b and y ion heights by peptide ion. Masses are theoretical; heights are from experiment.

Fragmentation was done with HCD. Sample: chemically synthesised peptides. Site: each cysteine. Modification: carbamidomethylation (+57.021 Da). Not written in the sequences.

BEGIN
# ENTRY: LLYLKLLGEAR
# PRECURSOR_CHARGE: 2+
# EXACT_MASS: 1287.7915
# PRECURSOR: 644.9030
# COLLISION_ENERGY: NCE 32
175.12 ... 10 y1
227.18 ... 68 b2
246.16 ... 41 y2
375.20 ... 3 y3
390.24 ... 71 b3
393.75 ... 20 y7++
432.22 ... 47 y4
450.29 ... 14 y8++
503.32 ... 10 b4
531.82 ... 61 y9++
545.30 ... 54 y5
588.36 ... 25 y10++
631.42 ... 10 b5
658.39 ... 100 y6
744.50 ... 19 b6
786.48 ... 86 y7
857.59 ... 8 b7
899.57 ... 47 y8
1043.65 ... 3 b9
1062.63 ... 47 y9
1175.71 ... 3 y10
END

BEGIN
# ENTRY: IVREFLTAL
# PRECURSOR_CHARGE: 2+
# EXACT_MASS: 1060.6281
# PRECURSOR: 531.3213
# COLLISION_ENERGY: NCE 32
132.10 ... 100 y1
203.14 ... 84 y2
213.16 ... 5 b2
304.19 ... 8 y3
323.19 ... 5 b5++
369.26 ... 13 b3
379.73 ... 2 b6++
430.26 ... 12 b7++
465.77 ... 4 b8++
498.30 ... 12 b4
645.37 ... 53 b5
758.46 ... 81 b6
849.48 ... 13 y7
859.50 ... 91 b7
930.54 ... 71 b8
948.55 ... 7 y8
END

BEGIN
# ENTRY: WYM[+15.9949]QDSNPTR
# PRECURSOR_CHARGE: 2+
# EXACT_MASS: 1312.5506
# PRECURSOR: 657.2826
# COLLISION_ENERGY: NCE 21
175.12 ... 8 y1
276.17 ... 3 y2
350.15 ... 40 b2
373.22 ... 56 y3
482.71 ... 55 y8++
487.26 ... 15 y4
497.19 ... 26 b3
564.24 ... 31 y9++
574.29 ... 28 y5
689.32 ... 28 y6
740.27 ... 12 b5
817.38 ... 46 y7
827.30 ... 3 b6
941.35 ... 13 b7
964.42 ... 100 y8
1127.48 ... 20 y9
1139.45 ... 1 b9
END

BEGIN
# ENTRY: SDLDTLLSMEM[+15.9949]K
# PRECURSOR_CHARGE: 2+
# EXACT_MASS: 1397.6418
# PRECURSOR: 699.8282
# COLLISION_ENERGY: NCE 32
147.11 ... 17 y1
203.07 ... 56 b2
294.15 ... 48 y2
316.15 ... 28 b3
423.19 ... 21 y3
431.18 ... 29 b4
532.22 ... 24 b5
554.23 ... 30 y4
641.26 ... 100 y5
645.31 ... 16 b6
754.35 ... 88 y6
758.39 ... 4 b7
845.43 ... 2 b8
867.43 ... 37 y7
968.48 ... 35 y8
1083.51 ... 36 y9
1196.59 ... 7 y10
END

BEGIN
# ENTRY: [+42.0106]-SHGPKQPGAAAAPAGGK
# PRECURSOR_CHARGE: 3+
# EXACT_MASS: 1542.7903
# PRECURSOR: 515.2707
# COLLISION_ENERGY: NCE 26
147.11 ... 2 y1
204.13 ... 2 y2
215.13 ... 6 y5++
250.65 ... 3 y6++
261.16 ... 6 y3
267.11 ... 21 b2
321.68 ... 6 y8++
324.13 ... 19 b3
332.19 ... 2 y4
339.17 ... 8 b6++
357.20 ... 3 y9++
387.70 ... 12 b7++
416.21 ... 28 b8++
421.18 ... 2 b4
429.25 ... 55 y5
434.24 ... 100 y11++
451.73 ... 70 b9++
487.25 ... 71 b10++
498.27 ... 2 y12++
500.28 ... 40 y6
522.76 ... 40 b11++
549.28 ... 24 b5
558.28 ... 23 b12++
562.31 ... 2 y13++
571.32 ... 65 y7
610.84 ... 19 y14++
639.35 ... 33 y15++
642.36 ... 61 y8
677.34 ... 28 b6
699.35 ... 1 b16++
713.39 ... 24 y9
770.42 ... 16 y10
831.41 ... 5 b8
867.47 ... 28 y11
902.45 ... 7 b9
973.48 ... 2 b10
995.53 ... 1 y12
1115.56 ... 2 b12
END